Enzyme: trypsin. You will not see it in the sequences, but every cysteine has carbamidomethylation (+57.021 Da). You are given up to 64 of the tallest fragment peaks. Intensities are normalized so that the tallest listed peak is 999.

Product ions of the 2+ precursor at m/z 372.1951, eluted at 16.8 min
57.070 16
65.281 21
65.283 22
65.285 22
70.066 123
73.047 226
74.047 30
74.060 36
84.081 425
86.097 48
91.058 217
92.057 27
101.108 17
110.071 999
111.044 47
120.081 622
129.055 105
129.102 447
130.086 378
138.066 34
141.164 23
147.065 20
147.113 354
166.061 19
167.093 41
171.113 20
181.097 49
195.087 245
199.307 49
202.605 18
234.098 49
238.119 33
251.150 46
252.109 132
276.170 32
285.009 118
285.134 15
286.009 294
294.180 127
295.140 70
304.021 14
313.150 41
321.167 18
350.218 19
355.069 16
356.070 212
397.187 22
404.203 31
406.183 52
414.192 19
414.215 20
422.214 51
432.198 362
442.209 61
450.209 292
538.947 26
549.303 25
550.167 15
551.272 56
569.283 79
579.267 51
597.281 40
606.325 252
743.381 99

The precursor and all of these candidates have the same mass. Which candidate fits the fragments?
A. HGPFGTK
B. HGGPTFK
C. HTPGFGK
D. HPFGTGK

The answer is B, HGGPTFK. Count of matched b and y ions: 5 for A, 8 for B, 3 for C and 3 for D.

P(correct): 0.99
Annotation: Imm-P 70.066; Imm-T 74.060; Imm-K-NH3 84.081; Imm-K 101.108; Imm-H 110.071; Imm-F 120.081; y1-H2O 129.102; y1-NH3 130.086; y1 147.113; a2 167.093; b2 195.087; b3-H2O 234.098; b3 252.109; y2-H2O 276.170; y2 294.180; GGPT internal 313.150; a5 422.214; b5-H2O 432.198; b5 450.209; y5 549.303; a6 569.283; b6-H2O 579.267; b6 597.281; y6 606.325; parent 743.381